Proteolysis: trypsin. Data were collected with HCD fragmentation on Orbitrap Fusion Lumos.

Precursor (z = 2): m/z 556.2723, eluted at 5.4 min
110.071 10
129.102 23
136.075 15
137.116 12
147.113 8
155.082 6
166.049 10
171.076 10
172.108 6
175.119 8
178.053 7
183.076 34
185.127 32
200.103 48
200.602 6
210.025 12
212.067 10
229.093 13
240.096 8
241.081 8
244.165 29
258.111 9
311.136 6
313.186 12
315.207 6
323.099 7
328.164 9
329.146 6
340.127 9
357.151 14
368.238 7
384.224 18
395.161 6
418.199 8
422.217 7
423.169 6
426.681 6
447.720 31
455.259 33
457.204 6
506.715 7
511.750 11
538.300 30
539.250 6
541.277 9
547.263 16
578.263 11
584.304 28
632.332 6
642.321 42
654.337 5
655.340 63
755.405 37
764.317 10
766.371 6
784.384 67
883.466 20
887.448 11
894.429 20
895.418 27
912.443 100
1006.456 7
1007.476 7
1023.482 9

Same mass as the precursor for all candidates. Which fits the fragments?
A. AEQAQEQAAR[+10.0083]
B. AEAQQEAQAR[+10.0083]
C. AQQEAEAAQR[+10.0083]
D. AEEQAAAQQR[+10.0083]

Candidate C. b and y ions that find a matching peak: 4 for A, 4 for B, 11 for C and 2 for D.

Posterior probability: 99%
Annotated peaks: 172.108 a2 | 183.076 b2-17 | 185.127 y1 | 200.103 b2 | 240.096 int. QE-18 | 258.111 int. QE | 311.136 b3-17 | 313.186 y2 | 328.164 b3 | 329.146 int. QEA | 384.224 y3 | 447.720 y8-18^2 | 455.259 y4 | 457.204 b4 | 511.750 y9-18^2 | 547.263 precursor-18^2 | 584.304 y5 | 655.340 y6 | 766.371 y7-18 | 784.384 y7 | 894.429 y8-18 | 895.418 y8-17 | 912.443 y8 | 1023.482 y9-17